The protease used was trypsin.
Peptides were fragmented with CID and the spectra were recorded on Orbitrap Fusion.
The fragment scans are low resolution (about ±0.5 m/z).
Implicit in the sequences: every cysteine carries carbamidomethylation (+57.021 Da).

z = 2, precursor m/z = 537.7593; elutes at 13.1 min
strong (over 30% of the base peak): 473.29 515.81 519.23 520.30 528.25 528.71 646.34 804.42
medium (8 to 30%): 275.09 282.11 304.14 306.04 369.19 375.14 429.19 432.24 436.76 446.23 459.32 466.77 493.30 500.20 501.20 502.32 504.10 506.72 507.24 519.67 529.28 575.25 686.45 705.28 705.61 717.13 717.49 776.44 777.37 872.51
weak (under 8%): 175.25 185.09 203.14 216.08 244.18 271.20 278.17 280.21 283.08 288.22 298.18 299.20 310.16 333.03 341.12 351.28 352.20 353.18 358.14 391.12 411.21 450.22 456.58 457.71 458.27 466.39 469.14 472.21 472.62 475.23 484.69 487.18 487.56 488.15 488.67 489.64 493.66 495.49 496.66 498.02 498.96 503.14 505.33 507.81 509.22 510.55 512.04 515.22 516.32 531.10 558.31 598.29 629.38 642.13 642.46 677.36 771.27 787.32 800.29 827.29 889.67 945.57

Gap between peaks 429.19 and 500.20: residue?
Peak-to-peak difference 71.01; matches alanine (A), residue mass 71.04.

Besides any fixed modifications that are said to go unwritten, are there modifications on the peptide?
None to report.

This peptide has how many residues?
The peptide is 11 residues long.

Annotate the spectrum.
y1 175.25; y2 304.14; y3 375.14; y4 446.23; y5 575.25; y6 646.34; y7 717.49; y8 804.42; y9²⁺ 466.77; y10²⁺ 502.32; b3 271.20; b5 429.19; b6 500.20; b9 771.27; y8-NH3 787.32; b4-NH3 341.12; b5-H2O 411.21; parent-H2O²⁺ 528.71

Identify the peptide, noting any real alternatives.
AAQSAAEAAER
Match probability: 99%